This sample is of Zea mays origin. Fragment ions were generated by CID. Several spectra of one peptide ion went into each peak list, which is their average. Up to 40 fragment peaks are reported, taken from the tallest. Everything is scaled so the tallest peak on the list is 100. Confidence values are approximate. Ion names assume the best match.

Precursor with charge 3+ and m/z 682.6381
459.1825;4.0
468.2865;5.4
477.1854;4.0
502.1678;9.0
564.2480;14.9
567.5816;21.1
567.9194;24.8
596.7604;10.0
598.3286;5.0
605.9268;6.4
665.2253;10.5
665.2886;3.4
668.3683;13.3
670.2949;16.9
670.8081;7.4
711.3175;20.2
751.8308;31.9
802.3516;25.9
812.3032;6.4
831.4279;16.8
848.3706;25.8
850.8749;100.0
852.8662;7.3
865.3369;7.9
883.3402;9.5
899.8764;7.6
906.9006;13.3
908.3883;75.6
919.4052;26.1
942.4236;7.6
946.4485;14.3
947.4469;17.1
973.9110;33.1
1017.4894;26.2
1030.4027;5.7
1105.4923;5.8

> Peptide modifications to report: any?
Yes, as follows: carbamidomethylation on C14.

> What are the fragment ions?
{"564.25": "y4", "711.32": "y5 +F", "848.37": "y6 +H", "919.41": "y7 +A", "1105.49": "y8 +W", "596.76": "y9++ +S", "670.29": "y10++ +F", "751.83": "y11++ +Y", "802.35": "y12++ +T", "850.87": "y13++ +P", "567.58": "y13+++", "908.39": "y14++ +D", "605.93": "y14+++", "973.91": "y15++ +M", "899.88": "y14-NH3++", "477.19": "internal-DPTY", "567.92": "y13+++ 13C", "670.81": "y10++ 13C"}

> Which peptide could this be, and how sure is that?
VMDPTYFSWAHFQC(+57.02)TR
Posterior probability: 0.99